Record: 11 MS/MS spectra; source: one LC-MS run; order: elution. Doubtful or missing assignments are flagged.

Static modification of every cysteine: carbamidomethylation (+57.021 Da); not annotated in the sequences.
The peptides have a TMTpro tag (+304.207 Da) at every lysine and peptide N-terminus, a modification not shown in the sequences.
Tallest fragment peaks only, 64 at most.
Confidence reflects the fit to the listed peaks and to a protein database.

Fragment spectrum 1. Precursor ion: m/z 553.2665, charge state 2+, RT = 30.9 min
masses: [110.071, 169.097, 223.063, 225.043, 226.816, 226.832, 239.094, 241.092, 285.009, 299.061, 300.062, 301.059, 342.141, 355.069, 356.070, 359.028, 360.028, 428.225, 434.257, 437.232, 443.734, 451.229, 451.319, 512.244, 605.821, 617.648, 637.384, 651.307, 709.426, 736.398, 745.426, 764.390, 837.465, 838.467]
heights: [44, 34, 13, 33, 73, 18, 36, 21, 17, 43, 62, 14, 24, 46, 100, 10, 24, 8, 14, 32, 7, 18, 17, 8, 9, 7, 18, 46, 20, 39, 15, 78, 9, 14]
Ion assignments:
342.141,y3
512.244,y5
434.257,b1
651.307,b3
764.390,b4
451.229,b5²⁺
736.398,a4
110.071,H immonium
Assignment: ECGLHEG
Estimated confidence: uncertain, 60%
Close rivals: nothing close
Measured neutral mass: 1104.518 Da

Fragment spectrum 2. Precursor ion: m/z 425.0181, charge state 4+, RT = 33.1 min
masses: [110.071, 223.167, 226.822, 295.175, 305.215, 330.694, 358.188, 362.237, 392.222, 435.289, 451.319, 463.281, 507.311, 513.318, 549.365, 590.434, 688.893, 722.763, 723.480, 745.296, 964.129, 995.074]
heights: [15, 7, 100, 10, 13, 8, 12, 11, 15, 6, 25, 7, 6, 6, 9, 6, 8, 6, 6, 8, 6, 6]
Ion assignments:
451.319,y1
549.365,y4²⁺
362.237,b1
463.281,b2
358.188,b4²⁺
435.289,a2
110.071,H immonium
305.215,intact tag
Assignment: GTHDVKK
Estimated confidence: probable, 95%
Close rivals: nothing close
Formula: C57[13C]21H132N14[15N]6O20 | Measured neutral mass: 1696.043 Da

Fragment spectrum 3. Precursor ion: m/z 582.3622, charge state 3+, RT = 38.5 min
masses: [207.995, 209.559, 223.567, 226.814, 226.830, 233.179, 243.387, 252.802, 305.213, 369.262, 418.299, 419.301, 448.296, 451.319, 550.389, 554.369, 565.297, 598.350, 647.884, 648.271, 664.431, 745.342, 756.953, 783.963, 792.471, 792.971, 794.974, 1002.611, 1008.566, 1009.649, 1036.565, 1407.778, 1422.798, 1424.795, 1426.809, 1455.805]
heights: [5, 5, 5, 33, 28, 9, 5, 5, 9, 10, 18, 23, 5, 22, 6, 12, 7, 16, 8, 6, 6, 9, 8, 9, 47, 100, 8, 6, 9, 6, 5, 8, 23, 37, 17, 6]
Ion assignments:
451.319,y1
550.389,y2
664.431,y3
1008.566,y7
369.262,b1²⁺
598.350,b6²⁺
647.884,b7²⁺
305.213,intact tag
Assignment: KGESANVK
Estimated confidence: favoured, 75%
Close rivals: nothing close
Measured neutral mass: 1744.065 Da

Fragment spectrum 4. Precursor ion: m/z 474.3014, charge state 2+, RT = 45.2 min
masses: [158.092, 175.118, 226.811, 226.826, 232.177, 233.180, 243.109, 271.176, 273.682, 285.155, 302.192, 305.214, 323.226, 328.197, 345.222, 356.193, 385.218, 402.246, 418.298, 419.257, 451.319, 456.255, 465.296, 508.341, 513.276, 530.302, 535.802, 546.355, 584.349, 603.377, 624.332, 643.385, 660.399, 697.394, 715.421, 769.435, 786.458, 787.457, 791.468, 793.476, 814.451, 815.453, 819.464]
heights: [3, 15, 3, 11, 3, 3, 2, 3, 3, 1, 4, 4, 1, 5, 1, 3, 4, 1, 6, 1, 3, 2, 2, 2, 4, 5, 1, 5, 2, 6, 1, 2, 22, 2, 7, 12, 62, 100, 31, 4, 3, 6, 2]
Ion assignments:
175.118,y1
345.222,y3
402.246,y4
530.302,y6
418.298,b1
546.355,b3
603.377,b4
660.399,b5
158.092,y1-NH3
271.176,y2-NH3
328.197,y3-NH3
385.218,y4-NH3
456.255,y5-NH3
513.276,y6-NH3
465.296,precursor-H2O²⁺
243.109,int GAGG
305.214,intact tag
Assignment: LGAGGIR
Estimated confidence: favoured, 80%
Close rivals: nothing close
Measured neutral mass: 946.588 Da

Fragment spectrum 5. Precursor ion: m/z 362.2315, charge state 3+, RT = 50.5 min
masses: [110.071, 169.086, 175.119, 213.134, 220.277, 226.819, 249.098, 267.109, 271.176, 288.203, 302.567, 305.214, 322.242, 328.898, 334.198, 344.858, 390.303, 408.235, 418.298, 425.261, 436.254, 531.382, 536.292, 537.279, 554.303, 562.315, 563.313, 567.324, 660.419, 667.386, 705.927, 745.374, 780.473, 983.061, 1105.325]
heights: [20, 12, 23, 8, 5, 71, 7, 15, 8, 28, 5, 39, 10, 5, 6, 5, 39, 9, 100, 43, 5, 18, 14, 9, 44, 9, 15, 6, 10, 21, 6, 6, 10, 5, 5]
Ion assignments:
175.119,y1
288.203,y2
667.386,y7
334.198,y7²⁺
418.298,b1
271.176,y2-NH3
390.303,a1
305.214,intact tag
Assignment: LPGAGPLR
Estimated confidence: uncertain, 45%
Close rivals: nothing close
Measured neutral mass: 1083.673 Da

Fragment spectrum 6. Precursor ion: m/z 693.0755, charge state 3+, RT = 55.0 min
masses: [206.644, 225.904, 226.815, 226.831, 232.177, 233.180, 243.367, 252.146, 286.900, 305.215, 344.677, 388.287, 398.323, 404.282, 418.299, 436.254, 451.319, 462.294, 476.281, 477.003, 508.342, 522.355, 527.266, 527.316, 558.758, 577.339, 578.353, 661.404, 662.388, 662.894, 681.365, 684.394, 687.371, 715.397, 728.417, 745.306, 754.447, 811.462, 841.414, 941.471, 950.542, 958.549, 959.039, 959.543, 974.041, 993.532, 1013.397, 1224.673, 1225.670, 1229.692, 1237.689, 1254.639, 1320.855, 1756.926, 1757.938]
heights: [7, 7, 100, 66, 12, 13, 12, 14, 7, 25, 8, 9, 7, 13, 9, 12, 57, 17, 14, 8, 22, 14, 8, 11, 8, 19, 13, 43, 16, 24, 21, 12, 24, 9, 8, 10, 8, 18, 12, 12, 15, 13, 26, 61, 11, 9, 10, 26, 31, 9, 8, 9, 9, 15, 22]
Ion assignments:
451.319,y1
522.355,y2
754.447,y4
811.462,y5
462.294,b3²⁺
577.339,b5²⁺
662.388,b7²⁺
305.215,intact tag
662.894,b7²⁺ isotope
Assignment: KADETLGMTAK
Estimated confidence: probable, 90%
Close rivals: nothing close
Formula: C72[13C]21H160N16[15N]6O27S | Measured neutral mass: 2076.205 Da

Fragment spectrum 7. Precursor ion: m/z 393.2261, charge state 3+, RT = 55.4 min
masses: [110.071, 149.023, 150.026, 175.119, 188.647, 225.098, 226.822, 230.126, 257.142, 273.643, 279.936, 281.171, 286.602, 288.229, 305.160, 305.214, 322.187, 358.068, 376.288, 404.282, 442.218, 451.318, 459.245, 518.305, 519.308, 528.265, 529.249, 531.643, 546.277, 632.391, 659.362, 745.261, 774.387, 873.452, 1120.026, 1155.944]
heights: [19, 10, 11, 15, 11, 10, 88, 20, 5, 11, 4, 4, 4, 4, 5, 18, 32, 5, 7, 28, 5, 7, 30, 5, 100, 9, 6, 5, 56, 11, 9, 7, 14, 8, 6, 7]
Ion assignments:
175.119,y1
546.277,y4
273.643,y4²⁺
659.362,y5
774.387,y6
404.282,b1
519.308,b2
632.391,b3
528.265,y4-H2O
529.249,y4-NH3
376.288,a1
305.214,intact tag
Assignment: VDLWGQR
Estimated confidence: favoured, 70%
Close rivals: nothing close
Measured neutral mass: 1176.656 Da

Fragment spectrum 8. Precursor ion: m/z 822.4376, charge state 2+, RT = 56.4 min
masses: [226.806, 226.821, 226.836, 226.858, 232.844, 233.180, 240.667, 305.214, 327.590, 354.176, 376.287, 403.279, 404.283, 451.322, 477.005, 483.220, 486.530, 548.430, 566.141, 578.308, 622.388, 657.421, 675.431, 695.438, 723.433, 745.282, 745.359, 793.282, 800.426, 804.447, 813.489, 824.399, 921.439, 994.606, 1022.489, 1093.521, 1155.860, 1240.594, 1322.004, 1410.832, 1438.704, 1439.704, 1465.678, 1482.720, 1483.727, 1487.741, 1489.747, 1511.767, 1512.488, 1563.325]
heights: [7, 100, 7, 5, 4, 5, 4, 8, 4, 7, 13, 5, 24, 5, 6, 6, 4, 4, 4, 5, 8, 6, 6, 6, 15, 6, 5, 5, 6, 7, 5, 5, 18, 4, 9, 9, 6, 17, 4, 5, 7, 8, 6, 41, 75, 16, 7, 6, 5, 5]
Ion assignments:
824.399,y6
921.439,y7
1022.489,y8
1093.521,y9
1240.594,y10
404.283,b1
622.388,b3
723.433,b4
376.287,a1
695.438,a4
354.176,int PQQ
483.220,int PQQE
305.214,intact tag
Assignment: VFATPQQEYTR
Estimated confidence: favoured, 80%
Close rivals: nothing close
Measured neutral mass: 1642.861 Da

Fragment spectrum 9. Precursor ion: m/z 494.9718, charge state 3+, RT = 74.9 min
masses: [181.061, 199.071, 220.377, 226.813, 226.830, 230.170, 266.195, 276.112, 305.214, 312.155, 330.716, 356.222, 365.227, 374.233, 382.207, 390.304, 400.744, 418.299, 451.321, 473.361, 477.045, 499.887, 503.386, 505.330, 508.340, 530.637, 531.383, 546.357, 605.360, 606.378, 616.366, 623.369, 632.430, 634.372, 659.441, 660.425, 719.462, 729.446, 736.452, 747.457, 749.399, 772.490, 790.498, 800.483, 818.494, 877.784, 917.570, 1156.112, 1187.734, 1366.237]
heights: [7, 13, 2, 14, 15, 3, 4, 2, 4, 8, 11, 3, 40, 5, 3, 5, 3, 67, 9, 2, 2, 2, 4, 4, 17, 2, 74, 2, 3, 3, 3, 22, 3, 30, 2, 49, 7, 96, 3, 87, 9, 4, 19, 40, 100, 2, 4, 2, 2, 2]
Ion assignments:
451.321,y1
623.369,y3
736.452,y4
418.299,b1
531.383,b2
747.457,b4
917.570,b6
605.360,y3-H2O
729.446,b4-H2O
390.304,a1
503.386,a2
719.462,a4
305.214,intact tag
Assignment: IISELGDK
Estimated confidence: uncertain, 60%
Close rivals: IIESLGDK [outside chance, 30%]
The peaks leave doubt about the order of one residue pair.
Measured neutral mass: 1481.894 Da

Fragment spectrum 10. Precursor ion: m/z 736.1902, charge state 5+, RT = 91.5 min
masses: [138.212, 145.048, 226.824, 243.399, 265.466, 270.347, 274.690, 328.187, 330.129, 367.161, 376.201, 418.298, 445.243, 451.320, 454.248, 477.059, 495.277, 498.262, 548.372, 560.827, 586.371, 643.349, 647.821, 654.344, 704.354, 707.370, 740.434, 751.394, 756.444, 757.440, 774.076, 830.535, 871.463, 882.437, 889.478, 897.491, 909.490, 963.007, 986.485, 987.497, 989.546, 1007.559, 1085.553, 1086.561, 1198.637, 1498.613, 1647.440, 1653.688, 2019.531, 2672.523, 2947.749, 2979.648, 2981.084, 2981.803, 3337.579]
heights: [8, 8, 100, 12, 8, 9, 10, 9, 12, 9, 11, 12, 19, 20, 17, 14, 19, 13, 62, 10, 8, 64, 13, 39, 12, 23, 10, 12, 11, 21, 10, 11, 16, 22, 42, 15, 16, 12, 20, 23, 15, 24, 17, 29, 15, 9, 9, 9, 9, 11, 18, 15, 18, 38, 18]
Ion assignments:
451.320,y1
548.372,y2
274.690,y2²⁺
740.434,y11²⁺
897.491,y14²⁺
963.007,y15²⁺
654.344,b3
751.394,b4
882.437,b5
Assignment: SFDPMISETLVEVMNAEGPQLHTNAIPK
Estimated confidence: probable, 90%
Close rivals: nothing close
Formula: C150[13C]14H264N36[15N]4O50S2 | Measured neutral mass: 3675.915 Da
Probable second peptide in the scan: LCELSVIVDDLPGNLSR, charge 3, m/z 735.40; its peaks: y6 643.349, b3 707.370, y8 871.463, y9 986.485, y10 1085.553, y11 1198.637

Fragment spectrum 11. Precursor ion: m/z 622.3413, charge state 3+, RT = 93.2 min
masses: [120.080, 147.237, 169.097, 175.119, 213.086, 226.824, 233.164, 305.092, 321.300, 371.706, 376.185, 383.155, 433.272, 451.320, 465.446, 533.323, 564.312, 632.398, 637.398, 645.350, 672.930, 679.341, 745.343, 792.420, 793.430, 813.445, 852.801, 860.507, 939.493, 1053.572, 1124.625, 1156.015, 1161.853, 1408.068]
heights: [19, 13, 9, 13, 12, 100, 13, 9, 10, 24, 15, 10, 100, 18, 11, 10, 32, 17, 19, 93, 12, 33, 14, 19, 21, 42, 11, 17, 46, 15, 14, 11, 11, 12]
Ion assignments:
175.119,y1
564.312,y4
679.341,y5
792.420,y6
939.493,y7
433.272,b1
645.350,b3
813.445,b5
169.097,int PA
213.086,int PD
376.185,int FLD
120.080,F immonium
Assignment: QPDPAIFLDFLER
Estimated confidence: secure, 99%
Close rivals: nothing close
Formula: C81[13C]7H134N18[15N]2O24 | Measured neutral mass: 1864.002 Da

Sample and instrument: Protein digestion was performed with trypsin. Spectrometer: Orbitrap Fusion Lumos.